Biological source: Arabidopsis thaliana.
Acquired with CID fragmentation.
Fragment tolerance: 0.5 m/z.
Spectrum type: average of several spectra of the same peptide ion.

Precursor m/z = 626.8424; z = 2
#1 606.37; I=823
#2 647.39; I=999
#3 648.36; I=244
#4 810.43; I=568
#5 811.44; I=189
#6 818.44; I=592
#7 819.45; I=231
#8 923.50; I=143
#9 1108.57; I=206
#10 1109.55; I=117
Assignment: [+144.1021]-GQIYPDGSK[+144.1021] (99%)
Modified residues: an iTRAQ 4-plex tag on the N-terminus and an iTRAQ 4-plex tag on K9
Chemical formula: C50[13C]6H89N13[15N]2O17
Matched intensity: 92%
Bonds covered: 4 of 8
Taxon: Arabidopsis thaliana
Order not fixed by the main ion series: G1-Q2, P5-D6, G7-K9
Annotation:
647.39,y5
810.43,y6
923.50,y7
606.37,b4
818.44,b6
648.36,y5 13C
811.44,y6 13C
819.45,b6 13C